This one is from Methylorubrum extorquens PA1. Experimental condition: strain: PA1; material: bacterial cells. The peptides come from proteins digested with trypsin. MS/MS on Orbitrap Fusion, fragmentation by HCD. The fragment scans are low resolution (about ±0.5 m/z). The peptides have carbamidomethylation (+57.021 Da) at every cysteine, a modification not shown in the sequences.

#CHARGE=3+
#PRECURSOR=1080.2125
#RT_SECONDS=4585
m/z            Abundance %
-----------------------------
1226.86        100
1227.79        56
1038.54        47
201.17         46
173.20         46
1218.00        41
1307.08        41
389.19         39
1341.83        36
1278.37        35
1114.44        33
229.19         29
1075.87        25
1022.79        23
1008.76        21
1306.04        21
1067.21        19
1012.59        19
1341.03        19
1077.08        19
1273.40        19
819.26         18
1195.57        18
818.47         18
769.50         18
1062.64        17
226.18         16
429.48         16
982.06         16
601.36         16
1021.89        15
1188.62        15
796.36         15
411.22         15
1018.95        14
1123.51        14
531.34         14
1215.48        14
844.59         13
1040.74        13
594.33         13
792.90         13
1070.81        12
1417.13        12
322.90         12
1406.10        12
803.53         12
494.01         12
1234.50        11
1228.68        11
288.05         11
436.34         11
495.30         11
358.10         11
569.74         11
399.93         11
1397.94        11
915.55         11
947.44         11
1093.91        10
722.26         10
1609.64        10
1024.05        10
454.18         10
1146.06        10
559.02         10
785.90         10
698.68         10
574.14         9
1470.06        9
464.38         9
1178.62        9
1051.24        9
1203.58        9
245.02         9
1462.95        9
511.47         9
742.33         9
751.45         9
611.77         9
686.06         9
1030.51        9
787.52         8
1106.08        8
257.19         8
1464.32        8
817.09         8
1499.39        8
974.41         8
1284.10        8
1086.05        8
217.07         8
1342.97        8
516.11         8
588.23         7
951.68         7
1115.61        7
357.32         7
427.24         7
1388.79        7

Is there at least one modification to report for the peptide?
Modifications to report: none.

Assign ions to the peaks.
y22(2+) 1226.86; b2 201.17; a2 173.20; y3 389.19; y20(2+) 1114.44; y24(2+) 1306.04; y22(3+) 818.47; b4 429.48; y18(2+) 1021.89; b4-18 411.22; y7 844.59; y26(2+) 1406.10; y9 1030.51; b8 787.52; y19(2+) 1086.05; y9(2+) 516.11

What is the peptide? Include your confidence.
{"SILDEAGTPQGQTQQTDKPVNADNLLDTLR": "99%"}

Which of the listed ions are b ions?
b2, b4 and b8.

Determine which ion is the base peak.
m/z 1226.86 is labelled y22(2+), which refers to the last 22 residues (PQGQTQQTDKPVNADNLLDTLR), charge 2+.